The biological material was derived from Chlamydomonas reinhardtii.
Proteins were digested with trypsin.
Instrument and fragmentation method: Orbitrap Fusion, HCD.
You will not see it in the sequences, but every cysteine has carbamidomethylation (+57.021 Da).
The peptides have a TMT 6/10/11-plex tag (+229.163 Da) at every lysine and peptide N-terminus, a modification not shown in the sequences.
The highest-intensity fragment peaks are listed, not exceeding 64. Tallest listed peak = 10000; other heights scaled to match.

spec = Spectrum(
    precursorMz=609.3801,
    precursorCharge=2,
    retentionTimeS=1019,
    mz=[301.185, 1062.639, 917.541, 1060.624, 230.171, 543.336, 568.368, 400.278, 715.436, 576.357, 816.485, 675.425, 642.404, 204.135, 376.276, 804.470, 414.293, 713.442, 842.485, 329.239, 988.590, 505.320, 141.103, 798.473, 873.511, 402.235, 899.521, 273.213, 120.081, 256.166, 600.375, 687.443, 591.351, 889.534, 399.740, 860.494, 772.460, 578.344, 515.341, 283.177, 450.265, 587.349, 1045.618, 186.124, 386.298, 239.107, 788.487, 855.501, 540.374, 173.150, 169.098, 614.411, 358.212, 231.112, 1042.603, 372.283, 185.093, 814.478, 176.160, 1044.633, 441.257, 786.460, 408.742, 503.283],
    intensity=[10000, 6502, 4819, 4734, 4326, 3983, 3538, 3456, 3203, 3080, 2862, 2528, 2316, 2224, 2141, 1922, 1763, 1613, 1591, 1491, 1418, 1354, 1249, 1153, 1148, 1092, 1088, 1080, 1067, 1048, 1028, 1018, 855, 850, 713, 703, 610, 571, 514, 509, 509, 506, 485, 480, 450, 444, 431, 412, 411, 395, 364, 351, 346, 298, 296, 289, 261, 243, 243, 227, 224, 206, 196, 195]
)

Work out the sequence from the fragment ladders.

Taking the precursor at m/z 609.3801 with its charge of 2+, we get a neutral mass of 1216.746 Da.

y series, C-terminal end first, starting from the mass of water plus a proton (19.018):
y1 376.276: +357.258 = K(+229.16)
y2 505.320: +129.044 = E
y3 576.357: +71.037 = A
y4 675.425: +99.068 = V
y5 804.470: +129.045 = E
Step from the final y ion to the whole peptide (MH+): 413.28 = a gap that may be A + L/I, after taking off the terminal +229.16 (this step gives no order)

b ladder from the N-terminus, baseline proton = 1.007:
b2 414.293: +413.286 = a gap that may be A + L/I, after taking off the terminal +229.16 (this step gives no order)
b3 543.336: +129.043 = E
b4 642.404: +99.068 = V
b5 713.442: +71.038 = A
b6 842.485: +129.043 = E
What remains between the final b ion and the whole peptide (MH+, less water)? 357.26 = K(+229.16)

These singly charged ions give only part of the sequence: [gap 413.286]EVAEK.

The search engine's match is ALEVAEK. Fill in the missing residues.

(+229.16)-AL weighs 413.284, for the gap of 413.286.
Calculated mass 1216.743 Da; observed 1216.746 Da.

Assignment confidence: 99%
Fragment assignments: cleaved tag (230.17), a1 (273.21), y1 (376.28), a2 (386.30), b2 (414.29), y2 (505.32), a3 (515.34), b3 (543.34), y3 (576.36), precursor-H2O++ (600.38), a4 (614.41), b4 (642.40), y4 (675.43), b5 (713.44), y5-H2O (786.46), y5 (804.47), b6 (842.49)